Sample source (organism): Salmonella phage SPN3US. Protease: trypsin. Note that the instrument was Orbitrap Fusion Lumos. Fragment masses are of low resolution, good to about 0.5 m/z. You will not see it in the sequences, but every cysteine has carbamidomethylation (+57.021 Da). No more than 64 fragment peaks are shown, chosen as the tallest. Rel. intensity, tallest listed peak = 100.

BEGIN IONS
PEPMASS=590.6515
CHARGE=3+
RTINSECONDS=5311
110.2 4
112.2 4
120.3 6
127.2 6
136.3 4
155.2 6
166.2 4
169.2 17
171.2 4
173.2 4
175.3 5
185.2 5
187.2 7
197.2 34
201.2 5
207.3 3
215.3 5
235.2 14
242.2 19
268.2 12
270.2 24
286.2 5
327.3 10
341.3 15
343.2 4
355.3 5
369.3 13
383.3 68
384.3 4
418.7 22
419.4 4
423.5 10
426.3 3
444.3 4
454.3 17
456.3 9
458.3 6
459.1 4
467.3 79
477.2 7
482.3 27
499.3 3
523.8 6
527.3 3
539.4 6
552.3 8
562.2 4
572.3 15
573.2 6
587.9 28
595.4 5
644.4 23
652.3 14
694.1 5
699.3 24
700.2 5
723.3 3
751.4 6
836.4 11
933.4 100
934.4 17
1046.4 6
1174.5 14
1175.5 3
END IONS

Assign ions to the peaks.
175.3 is y1 +R, 327.3 is y5++, 419.4 is y7++ +LA, 836.4 is y15++, 187.2 is b2 +VS, 286.2 is b3 +V, 572.3 is b6 +KAS, 933.4 is b9 +DVF, 467.3 is b9++, 1046.4 is b10 +L, 523.8 is b10++, 268.2 is b3-H2O, 120.3 is imm. F, 573.2 is b6 iso1, 934.4 is b9 iso1

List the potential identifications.
  VSVKASDVFLAVESYR | probable

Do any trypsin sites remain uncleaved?
1 missed: after K4.

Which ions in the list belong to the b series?
b2, b3, b6, b9 and b10.

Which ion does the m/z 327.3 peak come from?
Identity of m/z 327.3: y5++ - the last 5 residues (VESYR), charge 2+.